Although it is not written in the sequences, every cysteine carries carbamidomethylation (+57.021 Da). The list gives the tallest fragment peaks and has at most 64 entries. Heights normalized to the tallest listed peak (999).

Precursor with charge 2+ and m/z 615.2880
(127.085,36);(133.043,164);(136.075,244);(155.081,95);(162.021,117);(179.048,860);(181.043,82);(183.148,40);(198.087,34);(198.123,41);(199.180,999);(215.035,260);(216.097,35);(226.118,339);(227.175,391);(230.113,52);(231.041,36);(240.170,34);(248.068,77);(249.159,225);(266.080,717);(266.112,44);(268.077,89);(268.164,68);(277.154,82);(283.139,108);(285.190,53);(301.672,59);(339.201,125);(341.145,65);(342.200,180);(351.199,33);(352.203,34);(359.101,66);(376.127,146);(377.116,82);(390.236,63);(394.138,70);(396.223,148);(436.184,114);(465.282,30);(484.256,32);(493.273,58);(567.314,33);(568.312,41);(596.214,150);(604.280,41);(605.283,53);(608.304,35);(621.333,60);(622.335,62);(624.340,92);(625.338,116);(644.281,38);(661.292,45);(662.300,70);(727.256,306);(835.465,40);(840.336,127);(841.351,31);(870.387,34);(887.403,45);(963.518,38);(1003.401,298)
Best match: LIYIMCCEK [firm, 98%]
Elemental formula: C53H88N12O15S3; Calculated monoisotopic mass: 1228.5654 Da; Precursor mass error: -3.2 ppm; Protein's organism: Mus musculus; Neutral mass: 1228.561 Da
Explained peaks: 436.184 y3, 596.214 y4, 727.256 y5, 840.336 y6, 1003.401 y7, 227.175 b2, 390.236 b3, 199.180 a2, 133.043 Imm-C(cam), 136.075 Imm-Y

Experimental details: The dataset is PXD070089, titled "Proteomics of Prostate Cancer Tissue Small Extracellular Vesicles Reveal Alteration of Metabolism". The sample was prepared from Mus musculus. The sample: material: prostate tissue small extracellular vesicles; extract: ultracentrifugation with iodixanol density cushion. Digestion was done with trypsin. Tandem mass spectra were obtained on Q Exactive HF by means of HCD fragmentation.